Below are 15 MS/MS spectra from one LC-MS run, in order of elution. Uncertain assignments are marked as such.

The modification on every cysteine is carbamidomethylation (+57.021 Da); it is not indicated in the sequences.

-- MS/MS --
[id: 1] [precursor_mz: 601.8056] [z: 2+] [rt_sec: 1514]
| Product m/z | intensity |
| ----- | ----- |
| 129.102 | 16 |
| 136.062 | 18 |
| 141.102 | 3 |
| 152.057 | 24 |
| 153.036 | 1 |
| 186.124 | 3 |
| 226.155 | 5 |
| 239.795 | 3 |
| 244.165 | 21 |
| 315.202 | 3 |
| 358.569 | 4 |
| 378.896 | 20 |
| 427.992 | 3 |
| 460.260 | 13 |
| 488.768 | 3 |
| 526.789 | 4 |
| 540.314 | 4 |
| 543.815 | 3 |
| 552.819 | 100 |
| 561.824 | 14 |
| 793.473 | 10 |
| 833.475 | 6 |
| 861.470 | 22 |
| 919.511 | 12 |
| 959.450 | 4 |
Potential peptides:
1) GKGS[Phospho]PRPQAPK 99%
Modifications: phosphorylation on S4 | Formula: C48H84N17O17P | Matched intensity: 67%
Peaks accounted for:
129.102 y1-H2O
186.124 b2
226.155 y2-H2O
244.165 y2
315.202 y3
460.260 y9-H3PO4++
540.314 y5
552.819 p-H3PO4++
793.473 y7
861.470 b9-H3PO4
919.511 y9-H3PO4
959.450 b9

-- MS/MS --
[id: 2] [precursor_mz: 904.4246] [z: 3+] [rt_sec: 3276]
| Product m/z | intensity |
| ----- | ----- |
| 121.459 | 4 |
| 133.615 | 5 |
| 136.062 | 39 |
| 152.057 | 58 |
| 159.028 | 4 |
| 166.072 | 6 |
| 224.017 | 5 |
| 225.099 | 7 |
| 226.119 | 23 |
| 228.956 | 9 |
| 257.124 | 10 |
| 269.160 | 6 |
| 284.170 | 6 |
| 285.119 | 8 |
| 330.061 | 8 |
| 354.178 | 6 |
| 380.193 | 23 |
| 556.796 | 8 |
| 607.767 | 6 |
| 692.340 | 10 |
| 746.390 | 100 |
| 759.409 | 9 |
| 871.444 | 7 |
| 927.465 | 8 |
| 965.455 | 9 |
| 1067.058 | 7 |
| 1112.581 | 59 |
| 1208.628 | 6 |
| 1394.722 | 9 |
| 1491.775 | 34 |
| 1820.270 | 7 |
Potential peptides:
1) SSQQPST[Phospho]PQQAPPGQPQQGTFVAHK 25%
2) SSQQPS[Phospho]TPQQAPPGQPQQGTFVAHK 15%
3) S[Phospho]SQQPSTPQQAPPGQPQQGTFVAHK 10%
4) SS[Phospho]QQPSTPQQAPPGQPQQGTFVAHK 10%
5) anything else 40%
Peaks accounted for for the first candidate:
226.119 QP internal
257.124 QQ internal
284.170 y2
285.119 b3-H2O
354.178 QQP internal
380.193 PPGQ internal
556.796 y10++
746.390 y14++
759.409 y7
1112.581 y10
1394.722 y13
1491.775 y14

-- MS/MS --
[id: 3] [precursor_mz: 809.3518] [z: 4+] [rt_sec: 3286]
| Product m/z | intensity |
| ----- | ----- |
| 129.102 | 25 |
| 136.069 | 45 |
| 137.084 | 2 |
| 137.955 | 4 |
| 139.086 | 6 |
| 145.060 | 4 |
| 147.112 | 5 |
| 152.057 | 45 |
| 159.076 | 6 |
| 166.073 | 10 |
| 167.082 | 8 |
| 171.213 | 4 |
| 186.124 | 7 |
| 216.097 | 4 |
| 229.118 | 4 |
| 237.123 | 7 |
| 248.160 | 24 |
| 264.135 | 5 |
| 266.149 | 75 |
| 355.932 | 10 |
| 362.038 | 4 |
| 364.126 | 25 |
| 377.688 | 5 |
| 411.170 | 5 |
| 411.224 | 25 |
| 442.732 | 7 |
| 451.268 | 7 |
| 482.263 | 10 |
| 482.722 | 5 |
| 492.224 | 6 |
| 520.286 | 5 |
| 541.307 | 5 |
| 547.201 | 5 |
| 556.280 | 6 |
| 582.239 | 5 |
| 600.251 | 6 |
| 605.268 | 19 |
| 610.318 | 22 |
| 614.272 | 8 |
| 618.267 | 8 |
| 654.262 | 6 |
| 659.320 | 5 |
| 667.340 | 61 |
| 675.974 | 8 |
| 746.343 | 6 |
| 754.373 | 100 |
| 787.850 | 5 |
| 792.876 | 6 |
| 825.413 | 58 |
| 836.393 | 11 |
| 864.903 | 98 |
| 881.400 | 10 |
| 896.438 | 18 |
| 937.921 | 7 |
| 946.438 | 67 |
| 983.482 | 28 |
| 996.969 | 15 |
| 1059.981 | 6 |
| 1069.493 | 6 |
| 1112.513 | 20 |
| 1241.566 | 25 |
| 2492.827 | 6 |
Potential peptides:
1) S[Phospho]PVGKS[Phospho]PPSTGSTYGSSQKEESAASGGAAYTK 80%
2) S[Phospho]PVGKSPPSTGS[Phospho]TYGSSQKEESAASGGAAYTK 10%
3) S[Phospho]PVGKSPPS[Phospho]TGSTYGSSQKEESAASGGAAYTK 5%
Peaks accounted for for the first candidate:
129.102 y1-H2O
145.060 GS internal
147.112 y1
159.076 TG internal
167.082 b2-H3PO4
186.124 GK internal
216.097 SQ internal
248.160 y2
266.149 b3-H3PO4
364.126 b3
377.688 y8++
411.224 y3
451.268 b5-H3PO4
482.263 y4
610.318 y6
618.267 b6-H3PO4
667.340 y7
754.373 y8
792.876 y16++
825.413 y9
836.393 y17++
864.903 y18++
896.438 y10
937.921 y19-NH3++
946.438 y19++
983.482 y11
996.969 y20++
1059.981 y22-H2O++
1112.513 y12
1241.566 y13

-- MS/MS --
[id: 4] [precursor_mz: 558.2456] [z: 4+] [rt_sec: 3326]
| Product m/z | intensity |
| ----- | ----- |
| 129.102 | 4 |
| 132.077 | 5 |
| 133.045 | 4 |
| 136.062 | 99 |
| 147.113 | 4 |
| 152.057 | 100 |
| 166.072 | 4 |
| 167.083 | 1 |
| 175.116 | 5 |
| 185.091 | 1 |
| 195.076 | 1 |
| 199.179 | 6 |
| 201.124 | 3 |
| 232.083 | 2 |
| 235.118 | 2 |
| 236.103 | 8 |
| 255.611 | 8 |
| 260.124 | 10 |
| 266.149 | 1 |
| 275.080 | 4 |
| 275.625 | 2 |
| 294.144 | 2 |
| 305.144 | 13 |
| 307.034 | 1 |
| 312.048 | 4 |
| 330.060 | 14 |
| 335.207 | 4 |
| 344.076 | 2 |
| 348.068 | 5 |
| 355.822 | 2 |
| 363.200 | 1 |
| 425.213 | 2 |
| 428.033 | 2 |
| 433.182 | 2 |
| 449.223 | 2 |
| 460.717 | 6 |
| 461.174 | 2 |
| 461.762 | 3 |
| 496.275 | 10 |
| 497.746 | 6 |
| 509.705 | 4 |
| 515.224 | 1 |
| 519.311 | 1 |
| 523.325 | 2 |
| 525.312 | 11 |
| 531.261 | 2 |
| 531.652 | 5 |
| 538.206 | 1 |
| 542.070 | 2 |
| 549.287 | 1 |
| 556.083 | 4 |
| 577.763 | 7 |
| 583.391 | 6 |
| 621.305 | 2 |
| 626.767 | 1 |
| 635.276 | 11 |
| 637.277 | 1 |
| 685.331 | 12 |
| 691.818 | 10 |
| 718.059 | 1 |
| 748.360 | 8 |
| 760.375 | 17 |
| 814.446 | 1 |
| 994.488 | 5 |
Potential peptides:
1) NCPS[Phospho]PVLIDCPHPNCNKK 99%
Modifications: phosphorylation on S4 | Formula: C89H145N28O31PS3 | Matched intensity: 17%
Peaks accounted for:
129.102 y1-H2O
147.113 y1
275.080 b2
449.223 y7++
497.746 y8++
538.206 b5-H3PO4
549.287 y4
577.763 y9++
626.767 y10-NH3++
635.276 y10++
637.277 b6-H3PO4
691.818 y11++
748.360 y12++
760.375 y6
994.488 y8

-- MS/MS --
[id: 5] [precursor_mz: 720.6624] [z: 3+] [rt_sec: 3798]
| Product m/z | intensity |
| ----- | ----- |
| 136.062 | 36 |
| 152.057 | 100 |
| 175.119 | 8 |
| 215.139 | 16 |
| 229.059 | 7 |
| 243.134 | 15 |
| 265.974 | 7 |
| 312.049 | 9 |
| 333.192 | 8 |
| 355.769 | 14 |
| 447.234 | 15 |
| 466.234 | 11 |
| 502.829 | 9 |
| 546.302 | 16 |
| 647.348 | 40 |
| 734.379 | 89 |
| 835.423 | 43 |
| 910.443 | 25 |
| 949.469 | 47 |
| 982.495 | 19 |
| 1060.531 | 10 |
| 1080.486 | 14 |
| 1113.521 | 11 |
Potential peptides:
1) LENARLS[Phospho]SEMNTSTVNSAR 70%
2) LENARLSS[Phospho]EMNTSTVNSAR 30%
Peaks accounted for for the first candidate:
175.119 y1
215.139 a2
243.134 b2
333.192 y3
447.234 y4
466.234 y9-H2O++
546.302 y5
647.348 y6
734.379 y7
835.423 y8
910.443 y17-H3PO4++
949.469 y9
982.495 b9-H3PO4
1080.486 b9
1113.521 b10-H3PO4

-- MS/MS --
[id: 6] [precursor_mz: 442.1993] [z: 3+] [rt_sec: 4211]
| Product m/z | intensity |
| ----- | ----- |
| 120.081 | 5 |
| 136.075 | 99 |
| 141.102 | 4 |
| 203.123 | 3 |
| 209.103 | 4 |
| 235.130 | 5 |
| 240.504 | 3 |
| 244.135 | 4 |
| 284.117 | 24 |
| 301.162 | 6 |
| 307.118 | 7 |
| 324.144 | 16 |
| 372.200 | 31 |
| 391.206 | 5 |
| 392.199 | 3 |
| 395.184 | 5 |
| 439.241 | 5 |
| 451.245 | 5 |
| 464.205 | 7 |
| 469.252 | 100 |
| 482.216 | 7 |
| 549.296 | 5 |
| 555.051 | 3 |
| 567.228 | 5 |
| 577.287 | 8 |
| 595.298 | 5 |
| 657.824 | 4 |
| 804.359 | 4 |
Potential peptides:
1) WHASLYPAS[Phospho]GR 99%
Modifications: phosphorylation on S9 | Formula: C57H82N17O18P | Matched intensity: 84%
Peaks accounted for:
136.075 imm Y
209.103 HA internal
235.130 y5-H3PO4++
284.117 y5++
301.162 y3-H3PO4
324.144 b2
372.200 y4-H3PO4
395.184 b3
464.205 b4-H2O
469.252 y5-H3PO4
482.216 b4
567.228 y5
577.287 b5-H2O
595.298 b5

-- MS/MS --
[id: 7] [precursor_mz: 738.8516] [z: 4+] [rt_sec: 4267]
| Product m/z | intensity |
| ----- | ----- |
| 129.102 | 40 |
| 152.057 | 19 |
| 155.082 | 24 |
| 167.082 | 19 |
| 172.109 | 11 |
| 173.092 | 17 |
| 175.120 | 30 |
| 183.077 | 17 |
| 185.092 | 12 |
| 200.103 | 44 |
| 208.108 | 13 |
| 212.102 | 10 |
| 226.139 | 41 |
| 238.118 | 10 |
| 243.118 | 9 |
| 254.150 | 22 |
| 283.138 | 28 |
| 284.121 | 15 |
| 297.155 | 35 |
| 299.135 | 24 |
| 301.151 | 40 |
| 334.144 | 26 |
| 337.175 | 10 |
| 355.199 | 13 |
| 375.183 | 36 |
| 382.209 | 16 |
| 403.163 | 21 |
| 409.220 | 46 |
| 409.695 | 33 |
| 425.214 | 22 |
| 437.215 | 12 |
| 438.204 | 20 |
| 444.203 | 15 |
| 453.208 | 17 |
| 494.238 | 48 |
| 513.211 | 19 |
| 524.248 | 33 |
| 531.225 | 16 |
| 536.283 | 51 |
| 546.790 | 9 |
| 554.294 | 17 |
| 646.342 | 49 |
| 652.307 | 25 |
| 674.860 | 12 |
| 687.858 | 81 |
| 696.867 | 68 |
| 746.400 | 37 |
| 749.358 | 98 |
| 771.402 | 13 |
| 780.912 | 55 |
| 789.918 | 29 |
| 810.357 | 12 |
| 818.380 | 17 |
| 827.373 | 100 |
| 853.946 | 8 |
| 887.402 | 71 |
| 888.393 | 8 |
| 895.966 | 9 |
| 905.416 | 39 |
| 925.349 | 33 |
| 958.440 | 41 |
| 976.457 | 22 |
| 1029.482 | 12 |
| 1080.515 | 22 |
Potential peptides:
1) KNQTALDALHAQTVSQTAASS[Phospho]PQDAYR 99%
Modifications: phosphorylation on S21 | Formula: C120H195N38O47P | Matched intensity: 51%
Peaks accounted for:
155.082 TA-H2O internal
172.109 AQ-CO internal
173.092 TA internal
175.120 y1
200.103 AQ internal
283.138 QTA-H2O internal
301.151 QTA internal
375.183 y6++
409.220 y3
409.695 y7-H3PO4++
437.215 DALH internal
453.208 y8-H3PO4++
524.248 y4
546.790 b10++
646.342 b12++
652.307 y5
687.858 b13-H2O++
696.867 b13++
746.400 b14++
749.358 y6
771.402 b7
780.912 b15-H2O++
789.918 b15++
818.380 y7-H3PO4
853.946 b16++
905.416 y8-H3PO4
976.457 y9-H3PO4

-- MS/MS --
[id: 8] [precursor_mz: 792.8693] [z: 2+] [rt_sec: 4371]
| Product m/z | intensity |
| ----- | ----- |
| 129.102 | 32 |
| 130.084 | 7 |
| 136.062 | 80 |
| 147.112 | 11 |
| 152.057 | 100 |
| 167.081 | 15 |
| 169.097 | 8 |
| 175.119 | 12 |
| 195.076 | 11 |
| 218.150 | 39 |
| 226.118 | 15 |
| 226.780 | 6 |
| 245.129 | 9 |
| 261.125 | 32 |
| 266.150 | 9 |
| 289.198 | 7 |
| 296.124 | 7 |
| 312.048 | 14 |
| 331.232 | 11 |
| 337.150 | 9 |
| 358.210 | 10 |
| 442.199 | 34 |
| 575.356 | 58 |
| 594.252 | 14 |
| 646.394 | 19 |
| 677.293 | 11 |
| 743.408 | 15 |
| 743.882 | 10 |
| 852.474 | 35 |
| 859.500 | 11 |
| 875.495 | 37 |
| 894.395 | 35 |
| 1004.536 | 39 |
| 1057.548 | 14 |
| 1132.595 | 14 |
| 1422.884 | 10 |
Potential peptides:
1) SS[Phospho]PTQETQAPFIAK 75%
2) S[Phospho]SPTQETQAPFIAK 15%
Peaks accounted for for the first candidate:
129.102 y1-H2O
130.084 y1-NH3
147.112 y1
218.150 y2
331.232 y3
358.210 PFI internal
575.356 y5
646.394 y6
743.882 p-H3PO4++
875.495 y8
1004.536 y9
1132.595 y10

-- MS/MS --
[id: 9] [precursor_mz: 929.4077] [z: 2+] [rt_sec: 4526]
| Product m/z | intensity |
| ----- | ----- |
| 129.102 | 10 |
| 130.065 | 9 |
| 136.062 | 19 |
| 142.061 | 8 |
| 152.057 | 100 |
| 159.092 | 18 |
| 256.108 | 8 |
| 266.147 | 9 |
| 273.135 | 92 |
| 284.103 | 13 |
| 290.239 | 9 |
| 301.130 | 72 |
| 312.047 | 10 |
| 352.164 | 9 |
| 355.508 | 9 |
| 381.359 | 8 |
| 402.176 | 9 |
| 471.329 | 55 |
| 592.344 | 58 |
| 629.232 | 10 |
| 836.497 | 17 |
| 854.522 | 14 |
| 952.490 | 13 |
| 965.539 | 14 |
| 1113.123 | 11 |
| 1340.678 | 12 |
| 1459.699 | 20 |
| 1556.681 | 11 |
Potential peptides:
1) NWTEDMEGGISS[Phospho]PVKK 85%
2) NWTEDMEGGIS[Phospho]SPVKK 5%
Modifications: phosphorylation on S12 | Formula: C76H121N20O30PS | Matched intensity: 50%
Peaks accounted for for the first candidate:
129.102 y1-H2O
159.092 imm W
273.135 a2
284.103 b2-NH3
301.130 b2
402.176 b3
471.329 y4
629.232 b5-NH3
854.522 y9-H3PO4
952.490 y9
1459.699 y14-H3PO4

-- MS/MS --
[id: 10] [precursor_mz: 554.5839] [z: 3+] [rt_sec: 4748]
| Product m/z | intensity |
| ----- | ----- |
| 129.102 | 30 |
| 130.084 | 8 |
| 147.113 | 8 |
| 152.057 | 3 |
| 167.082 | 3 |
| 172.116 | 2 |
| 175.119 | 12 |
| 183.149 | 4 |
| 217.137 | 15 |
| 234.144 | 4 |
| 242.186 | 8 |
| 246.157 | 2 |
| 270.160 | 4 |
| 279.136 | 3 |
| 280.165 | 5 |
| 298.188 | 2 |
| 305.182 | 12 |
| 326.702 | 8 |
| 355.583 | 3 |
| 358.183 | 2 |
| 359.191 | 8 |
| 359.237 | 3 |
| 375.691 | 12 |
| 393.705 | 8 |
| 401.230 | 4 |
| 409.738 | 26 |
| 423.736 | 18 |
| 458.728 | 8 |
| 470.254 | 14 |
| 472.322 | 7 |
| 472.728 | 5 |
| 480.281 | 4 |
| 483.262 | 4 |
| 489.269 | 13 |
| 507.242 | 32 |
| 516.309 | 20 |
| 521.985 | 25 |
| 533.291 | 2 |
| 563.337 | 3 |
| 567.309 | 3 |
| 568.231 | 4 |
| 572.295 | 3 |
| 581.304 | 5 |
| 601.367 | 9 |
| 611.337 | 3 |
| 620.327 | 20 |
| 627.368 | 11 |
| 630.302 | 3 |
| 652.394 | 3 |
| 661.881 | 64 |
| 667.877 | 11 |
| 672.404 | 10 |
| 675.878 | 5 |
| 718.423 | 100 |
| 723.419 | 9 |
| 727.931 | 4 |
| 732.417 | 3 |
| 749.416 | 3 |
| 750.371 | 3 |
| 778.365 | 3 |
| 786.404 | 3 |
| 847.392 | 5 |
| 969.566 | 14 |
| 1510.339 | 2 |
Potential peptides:
1) MLRS[Phospho]PIS[Phospho]PLSDASK 99%
Modifications: phosphorylation on S4 and phosphorylation on S7 | Formula: C64H114N18O27P2S | Matched intensity: 29%
Peaks accounted for:
129.102 y1-H2O
130.084 y1-NH3
147.113 y1
217.137 a2
234.144 y2
305.182 y3
359.191 y7++
393.705 y8-H3PO4++
401.230 b3
470.254 b4-H3PO4
472.728 b8-H3PO4++
507.242 y5
567.309 b5-H3PO4
568.231 b4
620.327 y6
630.302 b11-H3PO4++
750.371 a6
778.365 b6
786.404 y8-H3PO4
847.392 b7-H3PO4

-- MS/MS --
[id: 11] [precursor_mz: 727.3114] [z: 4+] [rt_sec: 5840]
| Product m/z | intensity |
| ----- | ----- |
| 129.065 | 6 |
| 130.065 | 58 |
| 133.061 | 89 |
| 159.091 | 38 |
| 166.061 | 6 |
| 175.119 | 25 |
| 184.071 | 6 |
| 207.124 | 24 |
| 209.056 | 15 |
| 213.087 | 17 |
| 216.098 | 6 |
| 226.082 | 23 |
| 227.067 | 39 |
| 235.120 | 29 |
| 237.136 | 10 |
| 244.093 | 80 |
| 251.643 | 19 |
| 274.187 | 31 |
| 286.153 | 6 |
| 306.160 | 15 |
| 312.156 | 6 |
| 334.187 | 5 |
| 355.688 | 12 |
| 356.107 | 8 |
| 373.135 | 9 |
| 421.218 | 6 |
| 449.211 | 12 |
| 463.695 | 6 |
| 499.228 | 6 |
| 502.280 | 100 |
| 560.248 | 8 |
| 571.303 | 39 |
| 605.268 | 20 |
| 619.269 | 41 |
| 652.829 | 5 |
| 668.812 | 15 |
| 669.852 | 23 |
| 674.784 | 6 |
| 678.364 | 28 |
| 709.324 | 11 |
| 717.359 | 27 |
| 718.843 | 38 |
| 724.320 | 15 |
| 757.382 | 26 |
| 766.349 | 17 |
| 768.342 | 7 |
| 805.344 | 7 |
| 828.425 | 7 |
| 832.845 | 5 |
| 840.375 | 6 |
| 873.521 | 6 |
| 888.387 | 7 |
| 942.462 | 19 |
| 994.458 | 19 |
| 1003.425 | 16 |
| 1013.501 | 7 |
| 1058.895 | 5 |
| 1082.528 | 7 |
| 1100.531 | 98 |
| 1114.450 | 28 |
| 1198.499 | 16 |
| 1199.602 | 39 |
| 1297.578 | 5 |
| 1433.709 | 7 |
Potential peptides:
1) DQEPDVHYDFEPHVSANAWS[Phospho]PVMR 99%
Modifications: phosphorylation on S20 | Formula: C125H177N34O43PS | Matched intensity: 60%
Peaks accounted for:
159.091 imm W
175.119 y1
207.124 PH-CO internal
213.087 PD internal
216.098 a2
226.082 b2-H2O
227.067 b2-NH3
235.120 PH internal
237.136 VH internal
244.093 b2
251.643 y4++
286.153 y5-H3PO4++
306.160 y2
312.156 PDV internal
334.187 PHV internal
356.107 b3-NH3
373.135 b3
421.218 PHVS internal
463.695 y7++
502.280 y4
571.303 y5-H3PO4
717.359 y13-H3PO4++
757.382 y6-H3PO4
766.349 y13++
828.425 y7-H3PO4
888.387 y22+++
942.462 y8-H3PO4
994.458 y17-H3PO4++
1013.501 y9-H3PO4
1100.531 y10-H3PO4
1198.499 y10
1199.602 y11-H3PO4
1297.578 y11
1433.709 y13-H3PO4

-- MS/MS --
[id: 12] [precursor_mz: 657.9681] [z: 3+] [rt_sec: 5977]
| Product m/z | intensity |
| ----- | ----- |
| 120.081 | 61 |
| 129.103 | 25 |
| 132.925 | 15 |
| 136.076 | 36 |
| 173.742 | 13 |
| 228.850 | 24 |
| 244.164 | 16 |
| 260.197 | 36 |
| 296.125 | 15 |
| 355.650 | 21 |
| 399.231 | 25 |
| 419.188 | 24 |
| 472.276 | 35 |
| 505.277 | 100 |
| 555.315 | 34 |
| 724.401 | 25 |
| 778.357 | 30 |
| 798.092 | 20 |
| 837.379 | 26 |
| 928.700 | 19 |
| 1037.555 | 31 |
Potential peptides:
1) KAAAGPLDMS[Phospho]LPST[Phospho]PDIK 80%
2) KAAAGPLDMS[Phospho]LPS[Phospho]TPDIK 10%
Peaks accounted for for the first candidate:
129.103 y1-H2O
260.197 y2
399.231 b5
419.188 y7++
472.276 y4
555.315 y5-H3PO4
724.401 b8
837.379 y7
1037.555 b11-H3PO4

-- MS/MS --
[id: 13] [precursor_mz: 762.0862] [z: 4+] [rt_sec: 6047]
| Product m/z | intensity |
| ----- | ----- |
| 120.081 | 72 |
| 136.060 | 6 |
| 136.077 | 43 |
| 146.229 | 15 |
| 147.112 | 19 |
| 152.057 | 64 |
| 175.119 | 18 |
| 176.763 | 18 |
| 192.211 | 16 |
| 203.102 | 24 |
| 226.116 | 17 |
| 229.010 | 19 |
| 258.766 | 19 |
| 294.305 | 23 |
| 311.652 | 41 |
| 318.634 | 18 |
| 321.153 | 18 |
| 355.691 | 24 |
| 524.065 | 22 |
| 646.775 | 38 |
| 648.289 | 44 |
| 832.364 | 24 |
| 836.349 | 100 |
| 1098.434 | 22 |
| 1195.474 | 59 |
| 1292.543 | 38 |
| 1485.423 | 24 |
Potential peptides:
1) GAINMGDAFSPAPAGNQGPPPMMGMNMNNR 60%
2) anything else 40%
Peaks accounted for:
120.081 imm F
175.119 y1
646.775 y11++
648.289 y5
836.349 y7
1098.434 y9
1195.474 y10
1292.543 y11

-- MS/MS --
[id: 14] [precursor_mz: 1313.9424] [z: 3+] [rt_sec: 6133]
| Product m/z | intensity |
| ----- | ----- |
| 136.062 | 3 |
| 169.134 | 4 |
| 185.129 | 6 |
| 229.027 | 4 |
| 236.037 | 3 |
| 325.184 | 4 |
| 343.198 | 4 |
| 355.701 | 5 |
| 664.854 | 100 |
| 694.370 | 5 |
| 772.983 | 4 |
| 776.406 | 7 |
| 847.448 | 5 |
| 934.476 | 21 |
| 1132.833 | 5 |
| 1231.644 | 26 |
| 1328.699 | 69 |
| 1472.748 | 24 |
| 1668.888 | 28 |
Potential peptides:
1) ALASIYS[Phospho]PDHTNNSFSSNPSTPVGSPPSLSAGTAVWSR 25%
2) ALASIYSPDHTNNSFSSNPST[Phospho]PVGSPPSLSAGTAVWSR 5%
3) ALASIYSPDHTNNSFSS[Phospho]NPSTPVGSPPSLSAGTAVWSR 5%
4) ALASIYSPDHTNNS[Phospho]FSSNPSTPVGSPPSLSAGTAVWSR 5%
5) anything else 60%
Peaks accounted for for the first candidate:
185.129 b2
325.184 b4-H2O
343.198 b4
664.854 y13++
776.406 y7
847.448 y8
934.476 y9
1231.644 y12
1328.699 y13
1472.748 y15
1668.888 y17

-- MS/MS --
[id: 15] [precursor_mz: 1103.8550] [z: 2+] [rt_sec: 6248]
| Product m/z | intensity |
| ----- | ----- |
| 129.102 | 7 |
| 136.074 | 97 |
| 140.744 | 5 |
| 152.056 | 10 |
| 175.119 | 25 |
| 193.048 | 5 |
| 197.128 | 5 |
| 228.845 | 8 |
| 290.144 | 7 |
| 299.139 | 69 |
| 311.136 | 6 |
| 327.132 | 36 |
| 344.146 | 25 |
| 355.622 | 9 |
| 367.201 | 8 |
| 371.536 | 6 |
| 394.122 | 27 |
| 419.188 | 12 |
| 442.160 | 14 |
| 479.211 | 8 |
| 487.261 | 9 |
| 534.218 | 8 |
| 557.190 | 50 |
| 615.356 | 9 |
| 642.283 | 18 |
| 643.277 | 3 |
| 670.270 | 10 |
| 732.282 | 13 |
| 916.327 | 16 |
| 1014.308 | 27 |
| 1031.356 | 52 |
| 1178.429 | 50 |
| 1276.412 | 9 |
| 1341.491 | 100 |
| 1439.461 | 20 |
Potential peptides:
1) YYDDIYFDS[Phospho]DS[Phospho]EDEDR 98%
Modifications: phosphorylation on S9 and phosphorylation on S11 | Formula: C88H117N19O44P2 | Matched intensity: 58%
Peaks accounted for:
136.074 imm Y
175.119 y1
290.144 y2
299.139 a2
311.136 YF internal
327.132 b2
344.146 DDI internal
394.122 YDD internal
419.188 y3
442.160 b3
534.218 y4
557.190 b4
670.270 b5
732.282 y6-H3PO4
1014.308 y8-H3PO4
1276.412 y10-H3PO4
1439.461 y11-H3PO4

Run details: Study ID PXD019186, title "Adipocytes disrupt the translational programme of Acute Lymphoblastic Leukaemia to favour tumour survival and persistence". This sample is of Homo sapiens origin. The protease used was trypsin. Data acquired on Q Exactive.